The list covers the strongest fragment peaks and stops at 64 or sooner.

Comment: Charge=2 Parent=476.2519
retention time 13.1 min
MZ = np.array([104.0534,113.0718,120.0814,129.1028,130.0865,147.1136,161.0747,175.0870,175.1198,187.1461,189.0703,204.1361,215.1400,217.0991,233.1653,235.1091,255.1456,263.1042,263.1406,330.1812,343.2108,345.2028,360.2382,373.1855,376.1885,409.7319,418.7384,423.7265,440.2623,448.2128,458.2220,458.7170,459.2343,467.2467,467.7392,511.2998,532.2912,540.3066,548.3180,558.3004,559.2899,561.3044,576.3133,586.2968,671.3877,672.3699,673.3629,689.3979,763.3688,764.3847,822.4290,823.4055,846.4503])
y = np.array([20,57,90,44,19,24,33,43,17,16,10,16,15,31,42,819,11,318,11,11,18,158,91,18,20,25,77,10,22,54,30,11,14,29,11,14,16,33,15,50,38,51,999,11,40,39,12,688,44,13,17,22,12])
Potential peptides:
  DFITDRGK: 0.99
Modified residues: none
Bond coverage: 6 of 7
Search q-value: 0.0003
Protein match: Small ribosomal subunit protein bS18 (rpsR, A0A4P6HMZ9)
Residues the ladder does not order: T4-D5
Matched peaks: 120.0814 is imm F, 129.1028 is y1-H2O+, 130.0865 is y1-NH3+, 147.1136 is y1+, 187.1461 is internal IT-CO, 204.1361 is y2+, 215.1400 is internal IT, 235.1091 is a2+, 263.1042 is b2+, 343.2108 is y3-NH3+, 345.2028 is y6++, 360.2382 is y3+, 373.1855 is internal TDR, 376.1885 is b3+, 409.7319 is y7-H2O++, 418.7384 is y7++, 467.2467 is prec-H2O++, 467.7392 is prec-NH3++, 558.3004 is y5-H2O+, 559.2899 is y5-NH3+, 576.3133 is y5+, 671.3877 is y6-H2O+, 672.3699 is y6-NH3+, 689.3979 is y6+

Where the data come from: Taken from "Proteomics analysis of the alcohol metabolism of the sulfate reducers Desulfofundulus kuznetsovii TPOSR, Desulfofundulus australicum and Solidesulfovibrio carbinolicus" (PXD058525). Experimental condition: material: cells; genotype: wild type; treatment: electron donor: ethanol; dose: 20 mM; medium: sulfate basal medium with cobalt and vitamin B12; time: mid-exponential phase. Protease: trypsin. Instrument used: Orbitrap Exploris 480. Fragmentation used: HCD.